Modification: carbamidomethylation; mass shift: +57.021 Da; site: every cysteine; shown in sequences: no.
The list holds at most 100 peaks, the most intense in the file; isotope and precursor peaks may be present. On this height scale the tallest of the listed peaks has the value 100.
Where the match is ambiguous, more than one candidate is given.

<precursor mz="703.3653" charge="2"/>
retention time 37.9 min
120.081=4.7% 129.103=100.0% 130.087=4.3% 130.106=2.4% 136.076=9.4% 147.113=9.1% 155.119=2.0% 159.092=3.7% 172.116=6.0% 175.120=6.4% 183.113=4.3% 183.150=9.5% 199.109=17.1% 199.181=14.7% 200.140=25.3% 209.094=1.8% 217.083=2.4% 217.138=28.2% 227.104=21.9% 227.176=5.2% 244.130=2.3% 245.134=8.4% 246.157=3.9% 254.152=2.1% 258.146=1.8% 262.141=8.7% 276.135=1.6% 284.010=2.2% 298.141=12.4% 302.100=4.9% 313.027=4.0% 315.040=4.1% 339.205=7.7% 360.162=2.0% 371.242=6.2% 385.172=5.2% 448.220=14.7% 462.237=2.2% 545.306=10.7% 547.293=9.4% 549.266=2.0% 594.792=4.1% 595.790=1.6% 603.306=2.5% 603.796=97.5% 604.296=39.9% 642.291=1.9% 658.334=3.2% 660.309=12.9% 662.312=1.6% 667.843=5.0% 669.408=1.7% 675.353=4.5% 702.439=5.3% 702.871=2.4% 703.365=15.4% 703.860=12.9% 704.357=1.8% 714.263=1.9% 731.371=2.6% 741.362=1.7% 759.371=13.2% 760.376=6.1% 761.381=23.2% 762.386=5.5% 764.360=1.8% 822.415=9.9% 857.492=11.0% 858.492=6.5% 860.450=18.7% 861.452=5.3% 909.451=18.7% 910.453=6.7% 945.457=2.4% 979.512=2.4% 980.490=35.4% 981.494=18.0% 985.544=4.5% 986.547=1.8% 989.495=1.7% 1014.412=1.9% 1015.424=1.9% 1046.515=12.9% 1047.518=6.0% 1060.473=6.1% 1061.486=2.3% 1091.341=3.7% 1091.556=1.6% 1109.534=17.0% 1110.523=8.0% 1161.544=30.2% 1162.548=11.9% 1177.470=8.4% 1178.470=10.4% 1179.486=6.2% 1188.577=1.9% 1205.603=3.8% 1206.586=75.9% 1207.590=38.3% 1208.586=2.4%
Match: AKPEASFQVWN[Deamidated]K (0.99)
Modifications: deamidation on N11
Formula: C65H96N16O19
Calculated monoisotopic mass: 1404.7038 Da
Precursor mass error: +8.7 ppm
Bonds covered: 11 of 11
Species: Homo sapiens
Observed mass: 1404.716 Da
Stretches of unproven order: none
Annotation:
147.11 → y1
262.14 → y2
448.22 → y3
547.29 → y4
675.35 → y5
822.42 → y6
909.45 → y7
980.49 → y8
1109.53 → y9
1206.59 → y10
603.80 → y10^2
667.84 → y11^2
200.14 → b2
731.37 → b7
129.10 → y1-H2O
130.09 → y1-NH3
244.13 → y2-H2O
1188.58 → y10-H2O
594.79 → y10-H2O^2
183.11 → b2-NH3
703.37 → precursor^2
199.11 → int. PE-CO
209.09 → int. PE-H2O
227.10 → int. PE
276.14 → int. FQ
298.14 → int. PEA
385.17 → int. PEAS
462.24 → int. SFQV
120.08 → immonium F
159.09 → immonium W
130.11 → y1-H2O isotope
604.30 → y10^2 isotope
703.86 → precursor^2 isotope
704.36 → precursor^2 2nd isotope
910.45 → y7 isotope
981.49 → y8 isotope
1207.59 → y10 isotope
1208.59 → y10 2nd isotope

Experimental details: The biological source of the sample is Homo sapiens. Proteins were proteolysed with trypsin. The method of fragmentation was HCD.